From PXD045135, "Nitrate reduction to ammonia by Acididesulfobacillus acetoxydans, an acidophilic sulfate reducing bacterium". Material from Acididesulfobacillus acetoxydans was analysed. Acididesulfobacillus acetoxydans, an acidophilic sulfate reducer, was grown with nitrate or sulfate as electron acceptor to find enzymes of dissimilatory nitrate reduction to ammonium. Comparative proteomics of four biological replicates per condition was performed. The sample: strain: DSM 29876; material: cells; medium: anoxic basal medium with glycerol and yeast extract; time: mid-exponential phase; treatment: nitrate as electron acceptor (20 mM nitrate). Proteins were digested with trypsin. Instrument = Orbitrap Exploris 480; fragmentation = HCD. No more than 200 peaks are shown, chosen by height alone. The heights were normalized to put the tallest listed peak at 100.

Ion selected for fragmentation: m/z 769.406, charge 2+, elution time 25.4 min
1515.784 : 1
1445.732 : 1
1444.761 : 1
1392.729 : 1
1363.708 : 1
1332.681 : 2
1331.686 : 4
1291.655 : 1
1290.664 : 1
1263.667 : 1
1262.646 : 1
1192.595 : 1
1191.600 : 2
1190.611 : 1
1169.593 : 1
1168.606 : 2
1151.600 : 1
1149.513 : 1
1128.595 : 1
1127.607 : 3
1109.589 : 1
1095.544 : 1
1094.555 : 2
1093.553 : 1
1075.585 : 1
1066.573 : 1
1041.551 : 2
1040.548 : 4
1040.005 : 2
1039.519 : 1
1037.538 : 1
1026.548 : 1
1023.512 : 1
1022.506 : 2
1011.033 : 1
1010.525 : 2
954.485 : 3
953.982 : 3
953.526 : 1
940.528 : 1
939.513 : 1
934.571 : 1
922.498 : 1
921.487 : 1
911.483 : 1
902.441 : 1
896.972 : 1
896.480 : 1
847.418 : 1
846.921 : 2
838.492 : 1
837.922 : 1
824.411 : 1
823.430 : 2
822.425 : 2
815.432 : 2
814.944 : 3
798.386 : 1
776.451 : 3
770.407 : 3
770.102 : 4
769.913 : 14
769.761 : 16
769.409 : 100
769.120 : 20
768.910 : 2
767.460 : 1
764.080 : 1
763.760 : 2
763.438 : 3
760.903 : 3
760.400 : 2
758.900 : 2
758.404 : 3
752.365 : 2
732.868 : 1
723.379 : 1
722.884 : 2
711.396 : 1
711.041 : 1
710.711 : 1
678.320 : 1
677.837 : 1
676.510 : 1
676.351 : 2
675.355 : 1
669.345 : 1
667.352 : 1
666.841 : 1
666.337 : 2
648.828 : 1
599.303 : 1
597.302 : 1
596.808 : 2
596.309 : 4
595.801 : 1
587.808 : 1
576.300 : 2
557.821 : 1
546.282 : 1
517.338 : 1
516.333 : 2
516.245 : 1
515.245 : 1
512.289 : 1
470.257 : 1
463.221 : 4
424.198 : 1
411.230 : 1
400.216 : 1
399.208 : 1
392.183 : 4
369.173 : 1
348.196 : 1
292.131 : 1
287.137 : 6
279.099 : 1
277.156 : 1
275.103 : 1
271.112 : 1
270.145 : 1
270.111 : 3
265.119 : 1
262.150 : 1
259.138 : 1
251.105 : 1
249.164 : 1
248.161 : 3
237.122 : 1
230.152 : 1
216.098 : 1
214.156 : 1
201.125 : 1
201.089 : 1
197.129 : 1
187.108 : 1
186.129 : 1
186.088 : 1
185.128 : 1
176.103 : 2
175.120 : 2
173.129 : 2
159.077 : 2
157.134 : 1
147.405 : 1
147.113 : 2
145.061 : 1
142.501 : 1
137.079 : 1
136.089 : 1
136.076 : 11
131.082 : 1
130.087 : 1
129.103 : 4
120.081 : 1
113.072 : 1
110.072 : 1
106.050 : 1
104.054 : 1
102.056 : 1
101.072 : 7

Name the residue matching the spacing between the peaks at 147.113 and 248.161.
The spacing of 101.048 matches threonine (T), whose residue mass is 101.048.

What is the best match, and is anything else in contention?
1) RFIVPYYSTYTK: 99%

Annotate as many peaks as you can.
120.081 F immonium, 129.103 y1-H2O, 130.087 y1-NH3, 136.076 Y immonium, 137.079 Y immonium+i, 147.113 y1, 230.152 y2-H2O, 248.161 y2, 249.164 y2+i, 411.230 y3, 463.221 y7(2+), 470.257 b7(2+), 516.333 b4, 517.338 b4+i, 599.303 y5, 760.400 precursor-H2O(2+), 760.903 precursor-NH3(2+), 769.409 precursor(2+), 769.913 precursor(2+)+i, 776.451 b6, 921.487 b7-H2O, 922.498 b7-NH3, 939.513 b7, 1022.506 y8, 1023.512 y8+i, 1026.548 b8, 1109.589 b9-H2O, 1127.607 b9, 1290.664 b10, 1363.708 y11-H2O
Probably co-isolated: TGQIDYLAIYQSDAKQNHLK (3+), giving 159.077 b2, 287.137 b3, 515.245 b5, 767.460 y6, 838.492 y7, 953.526 y8, 1040.548 y9, 1331.686 y11, 1444.761 y12